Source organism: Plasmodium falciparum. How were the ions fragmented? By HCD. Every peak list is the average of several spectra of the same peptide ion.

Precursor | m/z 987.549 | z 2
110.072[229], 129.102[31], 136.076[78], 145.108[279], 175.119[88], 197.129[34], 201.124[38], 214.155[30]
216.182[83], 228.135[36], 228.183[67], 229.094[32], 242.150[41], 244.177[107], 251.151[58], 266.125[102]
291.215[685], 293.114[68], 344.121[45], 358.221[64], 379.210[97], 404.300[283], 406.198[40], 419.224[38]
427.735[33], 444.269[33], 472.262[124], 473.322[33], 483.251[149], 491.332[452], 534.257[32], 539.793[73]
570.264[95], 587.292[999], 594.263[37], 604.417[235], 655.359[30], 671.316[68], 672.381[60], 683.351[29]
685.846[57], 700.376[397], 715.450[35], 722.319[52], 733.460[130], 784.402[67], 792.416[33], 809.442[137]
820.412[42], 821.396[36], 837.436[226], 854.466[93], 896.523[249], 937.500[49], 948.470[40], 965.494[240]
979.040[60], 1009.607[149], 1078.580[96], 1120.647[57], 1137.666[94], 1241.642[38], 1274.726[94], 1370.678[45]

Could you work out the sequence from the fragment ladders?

Since the precursor at m/z 987.549 has charge 2+, its neutral mass is 1973.083 Da.

y-ion series, C-terminus onward, starting at 19.018 (water plus a proton):
y1 291.215: +272.197 = K(+144.10)
y2 404.300: +113.085 = L/I
y3 491.332: +87.032 = S
y4 604.417: +113.085 = L/I
y5 733.460: +129.043 = E
y6 896.523: +163.063 = Y
y7 1009.607: +113.084 = L/I
y8 1137.666: +128.059 = Q
y9 1274.726: +137.060 = H
Last y ion to whole peptide (MH+): 699.36 = an open gap

Series: b; read from: N-terminus; start: a proton (1.007):
b1 244.177: +243.170 = V with the terminal +144.10
b2 358.221: +114.044 = N
b3 472.262: +114.041 = N
b4 587.292: +115.030 = D
b5 700.376: +113.084 = L/I
b6 837.436: +137.060 = H
b7 965.494: +128.058 = Q
b8 1078.580: +113.086 = L/I
b9 1241.642: +163.062 = Y
b10 1370.678: +129.036 = E

[iTRAQ4plex]-VNNDLHQIYEISLK[iTRAQ4plex] is the matched peptide, and its calculated mass is 1973.083 Da. Telling L from I takes more than these masses.

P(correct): 0.99
Marked peaks: {"587.29": "b4", "291.22": "y1", "491.33": "y3", "700.38": "b5", "404.30": "y2", "145.11": "intact tag", "896.52": "y6", "965.49": "b7", "604.42": "y4", "110.07": "imm H", "837.44": "b6", "1009.61": "y7", "483.25": "b7++", "809.44": "a6", "733.46": "y5", "472.26": "b3", "244.18": "b1", "266.13": "internal-HQ", "379.21": "internal-LHQ", "1078.58": "b8", "570.26": "b4-NH3", "1137.67": "y8", "1274.73": "y9", "216.18": "a1", "136.08": "imm Y", "539.79": "b8++", "293.11": "internal-YE", "358.22": "b2", "672.38": "a5", "979.04": "precursor-NH3++", "251.15": "internal-LH", "685.85": "b10++", "1120.65": "y8-NH3", "937.50": "a7", "344.12": "internal-NND", "1370.68": "b10", "820.41": "b6-NH3", "242.15": "internal-QI", "948.47": "b7-NH3", "406.20": "internal-IYE", "201.12": "internal-IS", "1241.64": "b9", "715.45": "y5-H2O", "444.27": "a3", "473.32": "y3-H2O", "534.26": "internal-QIYE", "229.09": "internal-NN", "214.16": "internal-QI-CO", "683.35": "b5-NH3"}